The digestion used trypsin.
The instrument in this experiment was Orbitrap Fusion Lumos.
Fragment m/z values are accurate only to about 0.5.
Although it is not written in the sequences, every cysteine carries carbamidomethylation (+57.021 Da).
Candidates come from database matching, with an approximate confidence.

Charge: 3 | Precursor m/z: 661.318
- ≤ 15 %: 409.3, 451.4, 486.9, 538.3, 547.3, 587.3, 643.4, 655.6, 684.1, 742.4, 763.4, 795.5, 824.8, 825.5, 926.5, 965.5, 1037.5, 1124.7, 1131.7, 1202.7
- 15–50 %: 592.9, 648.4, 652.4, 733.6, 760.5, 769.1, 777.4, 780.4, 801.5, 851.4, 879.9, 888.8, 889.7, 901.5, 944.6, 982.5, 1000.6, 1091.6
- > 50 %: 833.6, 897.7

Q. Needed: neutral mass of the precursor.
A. Using (m/z − 1.00728) × 3, the mass is 1980.932 Da.

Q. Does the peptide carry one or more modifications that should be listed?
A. No, there is none to report.

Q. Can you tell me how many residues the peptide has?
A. 17 residues.

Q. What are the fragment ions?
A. y15++ (897.7), y14++ (833.6), y13++ (769.1), y7 (851.4), y8 (982.5), y5 (652.4), y12++ (733.6), b11-H2O++ or y15-H2O+++ (592.9), b9 (1000.6), y6 (780.4), b8 (901.5), y11++ (684.1), b10 (1131.7), p-H2O+++ (655.6), b11 (1202.7), y8-NH3 (965.5), y3 (409.3), y6-NH3 (763.4), y4 (538.3), b8++ (451.4)

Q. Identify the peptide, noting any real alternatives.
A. STQEAVREVMAQNEAYR
Match probability: 99%

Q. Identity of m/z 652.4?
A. Assignment for m/z 652.4: y5, i.e. the last 5 residues (NEAYR), charge 1+.

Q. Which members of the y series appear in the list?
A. y3, y4, y5, y6, y7, y8, y11, y12, y13, y14 and y15.

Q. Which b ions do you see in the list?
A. b8, b9, b10 and b11.